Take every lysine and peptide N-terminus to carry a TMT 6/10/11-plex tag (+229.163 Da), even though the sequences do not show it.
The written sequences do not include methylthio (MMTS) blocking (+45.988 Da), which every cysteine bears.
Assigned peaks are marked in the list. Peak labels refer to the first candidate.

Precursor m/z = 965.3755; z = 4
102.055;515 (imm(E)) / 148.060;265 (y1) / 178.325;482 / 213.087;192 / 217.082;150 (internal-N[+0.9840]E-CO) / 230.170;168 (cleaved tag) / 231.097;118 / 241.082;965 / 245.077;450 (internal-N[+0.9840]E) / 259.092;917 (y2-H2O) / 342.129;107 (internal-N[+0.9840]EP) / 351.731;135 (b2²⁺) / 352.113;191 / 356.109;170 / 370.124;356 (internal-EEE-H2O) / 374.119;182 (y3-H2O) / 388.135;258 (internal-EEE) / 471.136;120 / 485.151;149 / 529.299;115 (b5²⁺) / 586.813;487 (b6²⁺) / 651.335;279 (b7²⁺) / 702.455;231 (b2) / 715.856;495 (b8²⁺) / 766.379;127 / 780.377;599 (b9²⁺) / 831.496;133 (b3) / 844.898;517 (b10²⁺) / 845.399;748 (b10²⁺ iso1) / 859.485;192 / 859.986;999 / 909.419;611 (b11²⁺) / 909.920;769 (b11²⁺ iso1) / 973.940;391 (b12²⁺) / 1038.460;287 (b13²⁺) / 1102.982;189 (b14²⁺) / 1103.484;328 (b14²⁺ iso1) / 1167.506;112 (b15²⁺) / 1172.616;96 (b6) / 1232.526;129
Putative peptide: KN[+0.9840]EPEDEEEEEEEEEEEDDEEEEEDEE - 0.99
Modifications: deamidation on N2 | Calculated mass: 3857.4707 Da | Precursor mass error: +0.6 ppm | Explained intensity: 72% | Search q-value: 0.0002 | Taxon: Mus musculus | Measured neutral mass: 3857.473 Da | Order not shown by the fragments: K1-N2, P4-E5, E16-E26

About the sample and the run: The sample analysed here came from Mus musculus. Sample conditions: strain: C57BL/6J; material: quadriceps muscle; extract: TiO2 phosphopeptide enrichment (acetyl-lysine flow-through); sex: female; mixed groups: young, aged, aged + Corylin, pooled reference. Cleavage enzyme: trypsin. Note that the instrument was Orbitrap Fusion Lumos.